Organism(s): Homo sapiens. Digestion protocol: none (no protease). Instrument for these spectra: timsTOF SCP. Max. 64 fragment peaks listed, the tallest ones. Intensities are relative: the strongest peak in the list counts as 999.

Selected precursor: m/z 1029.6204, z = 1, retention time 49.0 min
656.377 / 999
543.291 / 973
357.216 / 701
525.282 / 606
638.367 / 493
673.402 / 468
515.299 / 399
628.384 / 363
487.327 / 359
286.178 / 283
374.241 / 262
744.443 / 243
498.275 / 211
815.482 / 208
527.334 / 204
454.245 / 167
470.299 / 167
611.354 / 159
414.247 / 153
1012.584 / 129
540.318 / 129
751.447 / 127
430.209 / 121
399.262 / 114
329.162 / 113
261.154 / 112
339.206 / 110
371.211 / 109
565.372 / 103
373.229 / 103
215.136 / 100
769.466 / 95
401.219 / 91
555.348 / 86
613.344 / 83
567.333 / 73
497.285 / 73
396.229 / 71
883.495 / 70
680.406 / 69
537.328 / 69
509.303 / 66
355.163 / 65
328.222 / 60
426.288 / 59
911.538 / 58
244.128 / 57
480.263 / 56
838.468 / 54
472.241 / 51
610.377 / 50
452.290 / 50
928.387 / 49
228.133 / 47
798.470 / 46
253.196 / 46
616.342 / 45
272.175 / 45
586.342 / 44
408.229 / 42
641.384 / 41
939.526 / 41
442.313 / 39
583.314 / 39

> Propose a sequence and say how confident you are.
TLAAWLINK - 99%

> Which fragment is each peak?
261.154 -> y2 +NK, 374.241 -> y3 +I, 487.327 -> y4 +L, 673.402 -> y5 +W, 744.443 -> y6 +A, 815.482 -> y7 +A, 215.136 -> b2 +TL, 286.178 -> b3 +A, 357.216 -> b4 +A, 543.291 -> b5 +W, 656.377 -> b6 +L, 769.466 -> b7 +I, 883.495 -> b8 +N, 470.299 -> y4-NH3, 798.470 -> y7-NH3, 911.538 -> y8-NH3, 339.206 -> b4-H2O, 525.282 -> b5-H2O, 638.367 -> b6-H2O, 751.447 -> b7-H2O, 515.299 -> a5, 628.384 -> a6, 1012.584 -> prec-NH3, 228.133 -> internal IN, 329.162 -> internal AAW, 371.211 -> internal AWL

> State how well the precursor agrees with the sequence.
Error +10.9 ppm vs. calculated m/z 1029.6091.